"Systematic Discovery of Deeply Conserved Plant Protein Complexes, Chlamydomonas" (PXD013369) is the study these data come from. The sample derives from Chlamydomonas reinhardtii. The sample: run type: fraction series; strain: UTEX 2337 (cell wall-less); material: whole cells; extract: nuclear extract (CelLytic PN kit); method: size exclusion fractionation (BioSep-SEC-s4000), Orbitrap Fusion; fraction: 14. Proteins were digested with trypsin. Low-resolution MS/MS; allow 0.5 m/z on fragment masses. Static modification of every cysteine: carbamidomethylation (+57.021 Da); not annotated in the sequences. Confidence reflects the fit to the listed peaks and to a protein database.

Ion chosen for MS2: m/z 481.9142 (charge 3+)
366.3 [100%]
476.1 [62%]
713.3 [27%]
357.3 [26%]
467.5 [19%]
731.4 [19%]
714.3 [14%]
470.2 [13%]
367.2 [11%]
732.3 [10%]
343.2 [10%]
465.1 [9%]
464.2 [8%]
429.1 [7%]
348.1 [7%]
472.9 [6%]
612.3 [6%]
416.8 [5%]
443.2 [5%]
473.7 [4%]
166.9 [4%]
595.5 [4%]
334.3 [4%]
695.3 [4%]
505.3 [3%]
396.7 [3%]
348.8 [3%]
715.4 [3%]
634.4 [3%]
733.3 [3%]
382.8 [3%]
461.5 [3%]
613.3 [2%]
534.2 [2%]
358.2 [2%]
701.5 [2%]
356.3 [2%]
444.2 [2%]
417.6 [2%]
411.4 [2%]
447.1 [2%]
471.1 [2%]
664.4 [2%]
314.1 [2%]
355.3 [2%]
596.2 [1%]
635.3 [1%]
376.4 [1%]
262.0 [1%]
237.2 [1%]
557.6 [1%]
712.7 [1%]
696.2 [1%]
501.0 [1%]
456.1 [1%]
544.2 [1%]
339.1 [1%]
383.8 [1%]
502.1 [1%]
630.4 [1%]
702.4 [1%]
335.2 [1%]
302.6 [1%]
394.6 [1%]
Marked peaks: 505.3 = y4 | 634.4 = y5 +E | 731.4 = y6 +P | 366.3 = y6²⁺ | 416.8 = y7²⁺ +T | 465.1 = b4 | 612.3 = b5 +F | 713.3 = b6 +T | 470.2 = b8²⁺ +PE | 695.3 = b6-H2O | 396.7 = b7-H2O²⁺ | 357.3 = b6²⁺ or y6-H2O²⁺ | 476.1 = precursor-H2O³⁺ | 613.3 = b5 13C | 635.3 = y5 13C | 696.2 = b6-H2O 13C | 714.3 = b6 13C | 732.3 = y6 13C
ID: VHEVFTPEFNPK, 99%
Chemical formula: C68H98N16O19; Calculated monoisotopic mass: 1442.7194 Da; Precursor error: +0.9 ppm; Share of listed intensity explained: 68%; Backbone bonds with an ion: 5 of 11; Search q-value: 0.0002; Neutral mass: 1442.721 Da